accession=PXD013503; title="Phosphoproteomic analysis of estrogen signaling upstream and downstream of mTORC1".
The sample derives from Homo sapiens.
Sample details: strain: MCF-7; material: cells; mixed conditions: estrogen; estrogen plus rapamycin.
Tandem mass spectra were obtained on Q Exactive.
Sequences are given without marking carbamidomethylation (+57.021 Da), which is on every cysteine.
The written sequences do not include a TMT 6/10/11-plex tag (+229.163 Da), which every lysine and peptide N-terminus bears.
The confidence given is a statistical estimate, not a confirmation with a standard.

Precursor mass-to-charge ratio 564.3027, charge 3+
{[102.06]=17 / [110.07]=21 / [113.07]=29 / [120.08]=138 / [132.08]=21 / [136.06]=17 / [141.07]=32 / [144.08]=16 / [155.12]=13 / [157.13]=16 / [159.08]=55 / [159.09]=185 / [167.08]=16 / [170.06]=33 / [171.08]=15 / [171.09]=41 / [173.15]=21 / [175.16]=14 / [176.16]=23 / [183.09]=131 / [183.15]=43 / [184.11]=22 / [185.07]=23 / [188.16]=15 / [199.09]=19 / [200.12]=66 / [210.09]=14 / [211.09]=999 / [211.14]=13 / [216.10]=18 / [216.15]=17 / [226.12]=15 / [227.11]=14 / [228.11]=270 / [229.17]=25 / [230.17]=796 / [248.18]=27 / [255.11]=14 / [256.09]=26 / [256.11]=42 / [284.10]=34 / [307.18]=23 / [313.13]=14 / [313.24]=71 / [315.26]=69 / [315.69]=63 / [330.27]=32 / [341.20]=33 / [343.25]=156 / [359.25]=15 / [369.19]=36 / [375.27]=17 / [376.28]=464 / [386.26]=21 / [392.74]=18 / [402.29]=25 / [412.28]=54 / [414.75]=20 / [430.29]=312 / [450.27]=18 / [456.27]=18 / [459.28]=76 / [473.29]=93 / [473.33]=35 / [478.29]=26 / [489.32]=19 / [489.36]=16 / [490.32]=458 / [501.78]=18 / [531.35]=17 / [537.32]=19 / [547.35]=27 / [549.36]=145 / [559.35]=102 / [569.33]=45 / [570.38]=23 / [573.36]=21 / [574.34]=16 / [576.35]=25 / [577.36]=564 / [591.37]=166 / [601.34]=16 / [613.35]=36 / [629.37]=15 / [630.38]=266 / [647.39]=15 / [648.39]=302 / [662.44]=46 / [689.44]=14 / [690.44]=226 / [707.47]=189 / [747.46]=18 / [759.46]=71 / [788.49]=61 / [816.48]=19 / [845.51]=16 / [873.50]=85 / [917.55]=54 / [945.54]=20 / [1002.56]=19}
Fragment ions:
376.28  y1
490.32  y2
591.37  y3
648.39  y4
343.25  b1
430.29  b2
577.36  b3
690.44  b4
359.25  y1-NH3
473.29  y2-NH3
573.36  y3-H2O
574.34  y3-NH3
630.38  y4-H2O
315.69  y4-H2O^2
412.28  b2-H2O
559.35  b3-H2O
759.46  b5-H3PO4
945.54  b6-H3PO4
1002.56  b7-H3PO4
315.26  a1
402.29  a2
549.36  a3
662.44  a4
141.07  internal-GT-H2O
159.08  internal-GT
216.10  internal-TN
120.08  F immonium
159.09  W immonium
230.17  cleaved tag
Assignment: LSFLS[Phospho]WGTNK (99%)
Elemental formula: C70[13C]8H122N15[15N]2O22P
Explained intensity: 59%
Bond coverage: 8 of 9
Precursor neutral mass: 1689.886 Da
Order taken from the database: S5-W6